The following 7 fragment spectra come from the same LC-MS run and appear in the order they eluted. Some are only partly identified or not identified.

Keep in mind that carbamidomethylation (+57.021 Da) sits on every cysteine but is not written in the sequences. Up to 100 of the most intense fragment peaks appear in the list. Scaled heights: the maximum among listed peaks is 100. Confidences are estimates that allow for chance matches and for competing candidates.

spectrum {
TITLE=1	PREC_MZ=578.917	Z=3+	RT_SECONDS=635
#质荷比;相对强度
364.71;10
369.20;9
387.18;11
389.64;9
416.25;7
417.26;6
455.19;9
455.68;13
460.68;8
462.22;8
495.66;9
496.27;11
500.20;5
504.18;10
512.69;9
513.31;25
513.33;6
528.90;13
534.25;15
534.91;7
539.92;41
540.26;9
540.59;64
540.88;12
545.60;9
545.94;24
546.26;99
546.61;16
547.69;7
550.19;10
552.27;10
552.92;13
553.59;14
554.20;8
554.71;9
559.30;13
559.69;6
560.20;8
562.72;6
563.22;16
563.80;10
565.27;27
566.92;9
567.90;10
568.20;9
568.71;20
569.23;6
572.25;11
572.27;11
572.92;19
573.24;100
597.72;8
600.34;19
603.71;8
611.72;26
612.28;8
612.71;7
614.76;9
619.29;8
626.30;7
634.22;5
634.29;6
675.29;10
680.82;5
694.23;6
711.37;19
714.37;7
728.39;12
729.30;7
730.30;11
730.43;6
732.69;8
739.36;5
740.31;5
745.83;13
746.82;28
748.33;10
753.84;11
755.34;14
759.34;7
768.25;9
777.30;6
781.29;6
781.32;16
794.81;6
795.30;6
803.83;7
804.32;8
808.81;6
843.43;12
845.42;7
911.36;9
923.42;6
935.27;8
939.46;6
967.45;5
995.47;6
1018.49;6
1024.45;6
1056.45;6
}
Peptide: KEES[Phospho]HSNDQSPQIR - 70%; else KEESHS[Phospho]NDQSPQIR - 30%
Positional isomers that this scan does not fully resolve.
Measured neutral mass: 1733.729 Da
Fragment annotation for the leading candidate:
573.24,p-NH3+++
546.26,p-H3PO4+++
611.72,b10++
513.31,y4
711.37,y6-NH3
600.34,y5
572.92,p-H2O+++
728.39,y6
843.43,y7
387.18,b3
730.30,y12-H2O++
364.71,y6++
675.29,b12-H3PO4++
504.18,b8++
455.19,b8-H3PO4++
568.20,b9++
389.64,b6++
495.66,b8-NH3++
416.25,y3
803.83,y13++
559.69,b9-NH3++
794.81,y13-H2O++
562.72,b10-H3PO4++
939.46,y8-H2O

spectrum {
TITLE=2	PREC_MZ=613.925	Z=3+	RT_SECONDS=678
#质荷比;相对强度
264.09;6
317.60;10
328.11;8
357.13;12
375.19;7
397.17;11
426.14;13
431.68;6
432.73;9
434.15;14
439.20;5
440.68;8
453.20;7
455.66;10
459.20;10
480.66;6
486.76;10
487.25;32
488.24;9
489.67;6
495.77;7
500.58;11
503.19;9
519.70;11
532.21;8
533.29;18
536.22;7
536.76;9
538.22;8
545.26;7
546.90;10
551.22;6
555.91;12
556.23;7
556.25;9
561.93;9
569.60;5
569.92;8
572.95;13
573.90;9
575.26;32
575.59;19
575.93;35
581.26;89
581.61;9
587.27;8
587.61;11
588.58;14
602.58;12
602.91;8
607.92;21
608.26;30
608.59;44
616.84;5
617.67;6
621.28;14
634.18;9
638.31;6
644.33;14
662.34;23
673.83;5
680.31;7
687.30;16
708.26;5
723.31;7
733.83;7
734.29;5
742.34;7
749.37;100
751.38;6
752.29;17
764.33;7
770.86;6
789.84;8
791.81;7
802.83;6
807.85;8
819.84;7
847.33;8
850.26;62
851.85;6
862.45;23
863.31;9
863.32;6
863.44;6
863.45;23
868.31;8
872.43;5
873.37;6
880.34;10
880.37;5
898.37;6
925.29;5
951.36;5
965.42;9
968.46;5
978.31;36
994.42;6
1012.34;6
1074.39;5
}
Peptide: SNGHAS[Phospho]TDQLSEEKEK - 75%; else SNGHAST[Phospho]DQLSEEKEK - 25%
Positional isomers that this scan does not fully resolve.
Measured neutral mass: 1838.753 Da
Fragment annotation for the leading candidate:
749.37,y6
581.26,p-H3PO4+++
850.26,b8
608.59,p-NH3+++ isotope
978.31,b9
487.25,y8-NH3++
608.26,p-NH3+++
662.34,y5
862.45,y7
607.92,p-H2O+++
533.29,y4
752.29,b8-H3PO4
687.30,y11++
644.33,y5-H2O
317.60,b6++
486.76,y8-H2O++
880.34,b9-H3PO4
847.33,b15++
440.68,b9-H3PO4++
536.22,b6-H3PO4
742.34,y13-H3PO4++
819.84,y14++
733.83,b14-H3PO4++
375.19,y6++
489.67,b9++
638.31,y11-H3PO4++
480.66,b9-H2O++
770.86,y14-H3PO4++
673.83,y12-H3PO4++
1074.39,b10-NH3

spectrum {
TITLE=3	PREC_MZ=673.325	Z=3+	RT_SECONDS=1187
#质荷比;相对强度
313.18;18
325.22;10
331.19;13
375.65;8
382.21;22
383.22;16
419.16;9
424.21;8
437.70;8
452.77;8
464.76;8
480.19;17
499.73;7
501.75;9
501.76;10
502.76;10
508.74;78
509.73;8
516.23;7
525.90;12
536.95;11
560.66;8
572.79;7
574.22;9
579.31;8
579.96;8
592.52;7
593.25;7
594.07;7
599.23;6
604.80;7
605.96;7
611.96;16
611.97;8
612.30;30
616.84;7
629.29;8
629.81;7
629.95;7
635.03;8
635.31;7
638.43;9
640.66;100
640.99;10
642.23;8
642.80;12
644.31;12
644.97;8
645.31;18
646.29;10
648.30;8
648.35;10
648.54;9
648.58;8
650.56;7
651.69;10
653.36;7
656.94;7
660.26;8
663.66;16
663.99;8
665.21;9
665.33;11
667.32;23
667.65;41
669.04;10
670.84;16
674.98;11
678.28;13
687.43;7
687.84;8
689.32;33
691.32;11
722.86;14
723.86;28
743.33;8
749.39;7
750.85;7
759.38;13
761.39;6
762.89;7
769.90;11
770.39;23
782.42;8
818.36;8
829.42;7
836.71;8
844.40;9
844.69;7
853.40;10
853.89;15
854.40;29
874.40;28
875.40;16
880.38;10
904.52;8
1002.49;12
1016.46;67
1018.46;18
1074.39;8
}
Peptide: SPKS[Phospho]PTPVKPTEPCTPSK - 55%; else S[Phospho]PKSPTPVKPTEPCTPSK - 35%
Positional isomers that this scan does not fully resolve.
Measured neutral mass: 2016.953 Da
Fragment annotation for the leading candidate:
640.66,p-H3PO4+++
508.74,y9++
1016.46,y9
667.65,p-NH3+++
689.32,y6
612.30,y16+++ isotope
874.40,b8
667.32,p-H2O+++
382.21,b4-H3PO4
480.19,b4
611.96,y16+++
670.84,y12++
678.28,b6
331.19,y3
1002.49,b9
644.31,y17+++
769.90,y14++
665.33,b12++
853.40,y15++
325.22,internal PVK
844.40,b15++
501.75,b9++
660.26,b6-H2O
818.36,y7
452.77,b9-H3PO4++
904.52,b9-H3PO4
437.70,b8++
499.73,y9-H2O++
572.79,y10++
761.39,y14-NH3++

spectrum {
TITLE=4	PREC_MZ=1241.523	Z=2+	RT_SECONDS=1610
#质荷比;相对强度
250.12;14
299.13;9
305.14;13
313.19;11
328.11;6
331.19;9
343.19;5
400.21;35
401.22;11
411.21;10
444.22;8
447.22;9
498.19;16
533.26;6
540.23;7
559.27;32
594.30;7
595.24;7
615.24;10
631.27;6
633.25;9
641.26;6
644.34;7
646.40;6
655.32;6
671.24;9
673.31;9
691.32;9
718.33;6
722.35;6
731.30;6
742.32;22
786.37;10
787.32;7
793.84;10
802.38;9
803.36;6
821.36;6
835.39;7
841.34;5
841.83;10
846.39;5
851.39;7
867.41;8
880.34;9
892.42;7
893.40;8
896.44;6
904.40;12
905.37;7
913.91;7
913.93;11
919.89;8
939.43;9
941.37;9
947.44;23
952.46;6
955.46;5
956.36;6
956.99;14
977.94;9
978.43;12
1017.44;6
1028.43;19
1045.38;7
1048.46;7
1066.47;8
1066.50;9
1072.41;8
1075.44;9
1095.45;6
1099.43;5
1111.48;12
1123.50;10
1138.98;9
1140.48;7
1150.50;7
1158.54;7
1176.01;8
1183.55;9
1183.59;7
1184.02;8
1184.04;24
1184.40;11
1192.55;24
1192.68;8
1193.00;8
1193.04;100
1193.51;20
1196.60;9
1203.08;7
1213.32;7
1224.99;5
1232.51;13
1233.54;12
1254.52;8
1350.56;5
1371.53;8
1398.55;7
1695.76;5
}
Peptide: STQIENQHQGAQDTSDLMS[Phospho]PSK - 85%; else STQIENQHQGAQDTSDLMSPS[Phospho]K - 10%
Positional isomers that this scan does not fully resolve.
Mods: phosphorylation on S19; Chemical formula: C96H157N30O43PS; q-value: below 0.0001; Measured neutral mass: 2481.031 Da
Fragment annotation for the leading candidate:
400.21,y4-H3PO4
559.27,b5
1192.55,p-H3PO4++
947.44,y9-H3PO4
742.32,y6
498.19,y4
1232.51,p-H2O++
313.19,y3-H2O
1123.50,b10
841.83,y15++ isotope
331.19,y3
673.31,b6
299.13,b3-H2O
1066.50,b9
1138.98,y20-NH3++
644.34,y6-H3PO4
905.37,y16++
1048.46,b9-H2O
1398.55,y13-H2O
841.34,y15++
846.39,y8-H3PO4
343.19,internal TQI

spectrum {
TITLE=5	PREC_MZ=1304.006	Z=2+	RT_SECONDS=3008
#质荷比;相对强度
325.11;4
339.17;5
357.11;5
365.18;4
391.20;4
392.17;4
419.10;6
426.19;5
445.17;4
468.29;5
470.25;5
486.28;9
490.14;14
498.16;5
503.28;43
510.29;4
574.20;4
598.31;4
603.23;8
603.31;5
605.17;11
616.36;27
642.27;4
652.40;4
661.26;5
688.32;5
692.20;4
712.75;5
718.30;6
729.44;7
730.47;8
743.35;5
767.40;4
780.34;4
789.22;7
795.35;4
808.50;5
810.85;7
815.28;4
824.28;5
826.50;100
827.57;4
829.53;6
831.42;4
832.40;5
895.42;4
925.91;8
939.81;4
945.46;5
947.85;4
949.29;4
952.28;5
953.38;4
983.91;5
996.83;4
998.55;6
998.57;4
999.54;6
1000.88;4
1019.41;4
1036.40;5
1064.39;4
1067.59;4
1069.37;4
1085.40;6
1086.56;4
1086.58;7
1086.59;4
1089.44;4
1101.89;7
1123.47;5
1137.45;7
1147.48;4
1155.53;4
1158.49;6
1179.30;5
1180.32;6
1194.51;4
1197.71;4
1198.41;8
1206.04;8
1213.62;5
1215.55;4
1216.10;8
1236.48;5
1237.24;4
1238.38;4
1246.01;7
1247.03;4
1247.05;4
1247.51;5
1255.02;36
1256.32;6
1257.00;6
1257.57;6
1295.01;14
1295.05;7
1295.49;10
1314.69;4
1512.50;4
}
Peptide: HGS[Phospho]GADSDY[Phospho]ENTQSGDPLLGLEGK - 55%; else HGS[Phospho]GADS[Phospho]DYENTQSGDPLLGLEGK - 40%
Positional isomers that this scan does not fully resolve.
Measured neutral mass: 2605.997 Da
Fragment annotation for the leading candidate:
826.50,y8
503.28,y5
1255.02,p-H3PO4++
616.36,y6
490.14,b5
1295.01,p-H2O++
605.17,b6
1295.49,p-NH3++
789.22,b8-H2O
729.44,y7
419.10,b4
998.55,y10
1213.62,y12
952.28,b9-H3PO4
1179.30,b10
712.75,b13-H3PO4++
808.50,y8-H2O
1123.47,y21++
1314.69,y13
392.17,b5-H3PO4
692.20,b7
939.81,b17++
1067.59,y11-H2O
598.31,y12-H2O++

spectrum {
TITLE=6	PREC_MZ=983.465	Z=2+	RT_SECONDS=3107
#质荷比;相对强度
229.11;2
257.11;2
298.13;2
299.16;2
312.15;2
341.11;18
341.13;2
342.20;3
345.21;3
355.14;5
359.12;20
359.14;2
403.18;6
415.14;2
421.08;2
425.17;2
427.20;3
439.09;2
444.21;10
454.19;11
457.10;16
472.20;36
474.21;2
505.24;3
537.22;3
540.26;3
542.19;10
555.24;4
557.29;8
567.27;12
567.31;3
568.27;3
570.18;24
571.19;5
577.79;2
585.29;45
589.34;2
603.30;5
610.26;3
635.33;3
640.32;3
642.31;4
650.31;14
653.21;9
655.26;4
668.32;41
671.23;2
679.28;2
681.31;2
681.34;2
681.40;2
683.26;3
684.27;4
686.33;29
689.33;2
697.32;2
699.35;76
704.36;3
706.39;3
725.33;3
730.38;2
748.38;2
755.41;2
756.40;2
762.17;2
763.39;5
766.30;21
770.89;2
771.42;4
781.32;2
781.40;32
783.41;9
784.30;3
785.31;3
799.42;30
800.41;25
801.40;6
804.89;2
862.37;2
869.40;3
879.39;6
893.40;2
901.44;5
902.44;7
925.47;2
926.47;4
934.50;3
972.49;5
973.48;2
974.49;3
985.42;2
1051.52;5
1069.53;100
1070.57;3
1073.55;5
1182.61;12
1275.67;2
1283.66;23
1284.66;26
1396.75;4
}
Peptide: S[Phospho]SSDLITLPATTPPCPTK - 80%; else SS[Phospho]SDLITLPATTPPCPTK - 10%; else SSS[Phospho]DLITLPATTPPCPTK - 5%
Positional isomers that this scan does not fully resolve.
Measured neutral mass: 1964.915 Da
Fragment annotation for the leading candidate:
1069.53,y10
699.35,y6
585.29,b6-H3PO4
472.20,b5-H3PO4
799.42,b8-H3PO4
686.33,b7-H3PO4
1284.66,y12 isotope
800.41,y7
570.18,b5
1283.66,y12
766.30,b7-H2O
359.12,b4-H3PO4
457.10,b4
1182.61,y11
542.19,a5
403.18,internal SSDL
879.39,b8-H2O
901.44,y8
355.14,internal PPC
972.49,y9
1051.52,y10-H2O
1396.75,y13
655.26,a6
342.20,internal DLI
683.26,b6
784.30,b7
505.24,y4
345.21,y3
934.50,p-H3PO4++
681.34,y6-H2O
359.14,internal CPT
439.09,b4-H2O
341.13,internal CPT-H2O
755.41,y14++

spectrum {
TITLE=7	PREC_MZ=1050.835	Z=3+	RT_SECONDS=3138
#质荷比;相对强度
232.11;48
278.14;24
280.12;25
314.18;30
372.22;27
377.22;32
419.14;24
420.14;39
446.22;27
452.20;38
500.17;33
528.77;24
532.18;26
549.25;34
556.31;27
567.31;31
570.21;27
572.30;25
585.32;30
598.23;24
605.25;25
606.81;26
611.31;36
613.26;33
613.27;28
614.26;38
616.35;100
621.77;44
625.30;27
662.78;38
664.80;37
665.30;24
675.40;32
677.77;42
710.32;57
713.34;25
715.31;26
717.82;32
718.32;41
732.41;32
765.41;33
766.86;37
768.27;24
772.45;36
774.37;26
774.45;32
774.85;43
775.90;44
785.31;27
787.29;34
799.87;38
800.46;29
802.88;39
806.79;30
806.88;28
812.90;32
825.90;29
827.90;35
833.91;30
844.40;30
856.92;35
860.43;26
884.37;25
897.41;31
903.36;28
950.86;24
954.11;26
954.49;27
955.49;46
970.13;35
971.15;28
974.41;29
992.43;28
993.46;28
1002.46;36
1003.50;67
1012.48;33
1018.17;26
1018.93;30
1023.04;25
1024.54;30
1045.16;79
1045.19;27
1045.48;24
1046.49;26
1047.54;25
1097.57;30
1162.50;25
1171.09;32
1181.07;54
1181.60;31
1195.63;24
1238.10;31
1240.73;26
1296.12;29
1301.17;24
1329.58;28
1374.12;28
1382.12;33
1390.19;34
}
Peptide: QFCLQNAQHDPLLTGVSS[Phospho]STNPFRPQK - 30%; else QFCLQNAQHDPLLTGVSSS[Phospho]TNPFRPQK - 30%; else QFCLQNAQHDPLLTGVS[Phospho]SSTNPFRPQK - 15%; else QFCLQNAQHDPLLTGVSSST[Phospho]NPFRPQK - 10%
Positional isomers that this scan does not fully resolve.
Measured neutral mass: 3149.483 Da
Fragment annotation for the leading candidate:
1045.16,p-NH3+++
1003.50,y18-H2O++
621.77,b10++
774.85,b13-NH3++
718.32,b12-NH3++
664.80,y11++
772.45,y6
549.25,b4
613.26,b10-NH3++
1012.48,y18++
675.40,y5
833.91,b14++
372.22,y3
774.37,b13-H2O++
1018.17,p-H3PO4+++
572.30,y10-H3PO4++
419.14,b3-NH3

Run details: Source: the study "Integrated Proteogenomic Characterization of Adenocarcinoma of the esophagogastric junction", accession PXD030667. Species sampled: Homo sapiens. Protease: trypsin. Source instrument: autoflex.